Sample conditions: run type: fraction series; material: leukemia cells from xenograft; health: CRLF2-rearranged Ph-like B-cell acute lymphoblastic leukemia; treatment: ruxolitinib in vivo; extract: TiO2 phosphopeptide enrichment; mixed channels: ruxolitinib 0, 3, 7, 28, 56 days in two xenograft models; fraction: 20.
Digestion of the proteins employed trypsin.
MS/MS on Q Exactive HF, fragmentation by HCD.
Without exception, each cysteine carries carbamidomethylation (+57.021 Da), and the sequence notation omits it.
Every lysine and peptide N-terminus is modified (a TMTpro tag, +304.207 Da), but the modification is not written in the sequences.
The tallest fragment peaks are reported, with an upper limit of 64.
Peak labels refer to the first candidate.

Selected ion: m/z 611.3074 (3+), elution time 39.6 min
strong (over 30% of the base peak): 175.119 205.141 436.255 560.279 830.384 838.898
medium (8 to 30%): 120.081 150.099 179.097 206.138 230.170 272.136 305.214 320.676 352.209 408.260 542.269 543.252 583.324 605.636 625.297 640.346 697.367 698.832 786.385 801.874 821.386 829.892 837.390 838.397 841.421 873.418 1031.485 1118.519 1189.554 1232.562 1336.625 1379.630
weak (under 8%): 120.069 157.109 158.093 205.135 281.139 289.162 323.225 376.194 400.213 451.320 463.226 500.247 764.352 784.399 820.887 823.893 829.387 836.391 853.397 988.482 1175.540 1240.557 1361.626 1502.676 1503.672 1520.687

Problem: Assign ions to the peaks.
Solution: 175.119 = y1 +R; 289.162 = y2 +N; 376.194 = y3 +S; 463.226 = y4 +S; 560.279 = y5 +P; 625.297 = y13^2+; 698.832 = y14^2+ +F; 436.255 = b1 +M; 583.324 = b2 +F; 640.346 = b3 +G; 697.367 = b4 +G; 784.399 = b5 +S; 841.421 = b6 +G; 157.109 = y1-18; 158.093 = y1-17; 272.136 = y2-17; 542.269 = y5-18; 543.252 = y5-17; 786.385 = y7-17; 873.418 = y8-17; 1031.485 = y10-17; 1118.519 = y11-17; 1175.540 = y12-17; 1232.562 = y13-17; 1379.630 = y14-17; 820.887 = b14-17^2+; 408.260 = a1; 605.636 = precursor-17^3+; 120.081 = immonium F; 305.214 = whole tag; 821.386 = b14-17^2+ isotope

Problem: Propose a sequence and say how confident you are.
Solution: MFGGSGTSSRPSSNR (confident)